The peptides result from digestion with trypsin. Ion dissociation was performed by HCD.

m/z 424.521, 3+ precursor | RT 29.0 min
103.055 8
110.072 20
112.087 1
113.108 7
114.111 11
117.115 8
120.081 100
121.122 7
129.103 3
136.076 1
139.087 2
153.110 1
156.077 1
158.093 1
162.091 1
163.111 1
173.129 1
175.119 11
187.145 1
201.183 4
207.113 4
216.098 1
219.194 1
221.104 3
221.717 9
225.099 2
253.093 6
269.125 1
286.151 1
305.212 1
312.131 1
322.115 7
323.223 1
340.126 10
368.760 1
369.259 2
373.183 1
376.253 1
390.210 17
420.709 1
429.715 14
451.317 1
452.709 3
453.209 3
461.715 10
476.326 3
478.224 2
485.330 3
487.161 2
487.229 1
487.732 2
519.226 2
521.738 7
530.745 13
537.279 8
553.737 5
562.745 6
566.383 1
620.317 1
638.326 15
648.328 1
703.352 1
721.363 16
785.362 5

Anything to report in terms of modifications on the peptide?
Yes, it bears oxidation on M5.

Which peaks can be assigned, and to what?
175.119,y1 +R
390.210,y3 +SQ
537.279,y4 +F
638.326,y5 +T
785.362,y6 +M(+15.99)
461.715,y7 2+ +H
519.226,y8 2+ +D
562.745,y9 2+ +S
158.093,y1-NH3
286.151,y2-NH3
373.183,y3-NH3
620.317,y5-H2O
721.363,y6-CH4SO
429.715,y7-CH4SO 2+
452.709,y7-H2O 2+
487.229,y8-CH4SO 2+
530.745,y9-CH4SO 2+
553.737,y9-H2O 2+
207.113,a2
216.098,internal SQ
225.099,internal DH-CO
253.093,internal DH
322.115,internal SDH-H2O
340.126,internal SDH
487.161,internal SDHM(+15.99)
110.072,imm(H)
112.087,imm(R-NH3)
120.081,imm(F)
453.209,y7-H2O 2+ iso1

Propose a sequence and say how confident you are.
- FSDHM(+15.99)TFSQR, probability 0.99